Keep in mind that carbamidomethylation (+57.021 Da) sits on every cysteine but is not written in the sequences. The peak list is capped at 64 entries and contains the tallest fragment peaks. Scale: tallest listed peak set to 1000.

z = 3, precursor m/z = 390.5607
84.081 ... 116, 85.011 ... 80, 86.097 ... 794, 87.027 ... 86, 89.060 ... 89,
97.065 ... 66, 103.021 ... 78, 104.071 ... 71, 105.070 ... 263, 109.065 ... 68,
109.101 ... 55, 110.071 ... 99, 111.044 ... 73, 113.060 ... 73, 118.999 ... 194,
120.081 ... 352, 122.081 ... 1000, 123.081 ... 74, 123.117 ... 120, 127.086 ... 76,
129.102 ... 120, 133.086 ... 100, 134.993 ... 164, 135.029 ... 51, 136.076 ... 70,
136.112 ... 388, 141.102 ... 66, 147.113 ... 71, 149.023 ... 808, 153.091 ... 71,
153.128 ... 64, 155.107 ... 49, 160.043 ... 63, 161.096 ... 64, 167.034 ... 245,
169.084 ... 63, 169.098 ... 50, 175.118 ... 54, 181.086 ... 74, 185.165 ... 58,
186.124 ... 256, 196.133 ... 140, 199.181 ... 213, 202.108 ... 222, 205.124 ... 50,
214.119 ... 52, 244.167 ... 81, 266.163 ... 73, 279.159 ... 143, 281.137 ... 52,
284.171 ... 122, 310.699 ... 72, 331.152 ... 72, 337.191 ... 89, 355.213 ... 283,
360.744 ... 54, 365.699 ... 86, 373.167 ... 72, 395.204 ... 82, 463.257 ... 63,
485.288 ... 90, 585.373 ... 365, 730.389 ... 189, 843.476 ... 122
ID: NVLLGFLEHK, confident, 99%
Molecular formula: C55H88N14O14
Monoisotopic mass: 1168.6604 Da
Backbone bonds with an ion: 6 of 9
Source protein: Golgin IMH1 (IMH1, Q06704)
Residues: 873-882
Neutral mass: 1168.660 Da
Residues whose order the peaks leave open: N1-V2, F6-E8
Annotation: 147.113 y1 +K, 284.171 y2 +H, 337.191 y5^2+ +FLE, 730.389 y6 +G, 365.699 y6^2+, 843.476 y7 +L, 214.119 b2 +NV, 129.102 y1-H2O, 266.163 y2-H2O, 395.204 y3-H2O, 186.124 a2, 84.081 immonium K-NH3, 86.097 immonium L/I, 110.071 immonium H, 120.081 immonium F

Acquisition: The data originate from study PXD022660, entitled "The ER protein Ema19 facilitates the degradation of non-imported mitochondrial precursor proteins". The study's record names Chlamydomonas reinhardtii and Saccharomyces cerevisiae. Enzyme: trypsin. Measurements were performed with Q Exactive HF as the instrument. Fragment m/z values are singly charged equivalents where a charge could be assigned, and as recorded otherwise.